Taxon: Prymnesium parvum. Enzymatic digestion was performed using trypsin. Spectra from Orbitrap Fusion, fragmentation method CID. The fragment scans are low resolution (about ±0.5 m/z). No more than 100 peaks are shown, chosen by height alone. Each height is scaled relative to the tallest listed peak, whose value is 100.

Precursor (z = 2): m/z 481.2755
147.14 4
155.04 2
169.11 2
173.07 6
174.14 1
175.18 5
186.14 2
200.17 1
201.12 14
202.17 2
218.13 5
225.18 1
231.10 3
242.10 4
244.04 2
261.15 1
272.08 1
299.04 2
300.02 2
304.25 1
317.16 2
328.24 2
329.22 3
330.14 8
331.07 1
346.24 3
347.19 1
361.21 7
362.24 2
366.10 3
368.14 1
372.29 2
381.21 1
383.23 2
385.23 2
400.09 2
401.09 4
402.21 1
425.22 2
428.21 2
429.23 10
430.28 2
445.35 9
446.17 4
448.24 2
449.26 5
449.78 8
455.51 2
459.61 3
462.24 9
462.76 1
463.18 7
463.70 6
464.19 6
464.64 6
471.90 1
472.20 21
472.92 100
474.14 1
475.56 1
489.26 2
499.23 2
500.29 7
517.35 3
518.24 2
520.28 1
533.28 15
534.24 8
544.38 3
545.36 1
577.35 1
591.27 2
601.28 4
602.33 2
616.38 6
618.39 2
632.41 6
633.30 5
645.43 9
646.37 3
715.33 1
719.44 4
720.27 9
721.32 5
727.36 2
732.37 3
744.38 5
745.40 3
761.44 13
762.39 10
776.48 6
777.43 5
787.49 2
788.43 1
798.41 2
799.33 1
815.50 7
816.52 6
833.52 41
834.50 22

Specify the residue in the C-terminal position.
K, lysine.

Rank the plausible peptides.
KGMTVVQAK, probability 99%

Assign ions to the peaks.
833.52 is y8 | 834.50 is y8 iso1 | 472.20 is precursor-H2O++ | 445.35 is y4 | 645.43 is y6 | 500.29 is b5-NH3 | 776.48 is y7 | 616.38 is b6 | 744.38 is b7 | 218.13 is y2 | 147.14 is y1 | 646.37 is y6 iso1 | 544.38 is y5 | 745.40 is b7 iso1 | 329.22 is y3-NH3 | 346.24 is y3 | 517.35 is b5 | 317.16 is b3 | 798.41 is b8-NH3 | 545.36 is y5 iso1 | 799.33 is b8-NH3 iso1

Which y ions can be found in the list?
y1, y2, y3, y4, y5, y6, y7 and y8.

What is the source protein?
Uncharacterized protein (AB1Y20_017136, A0AB34IBT8), residues 668 to 676.

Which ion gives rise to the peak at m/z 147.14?
For m/z 147.14, the assignment is y1: the last residue (K), charge 1+.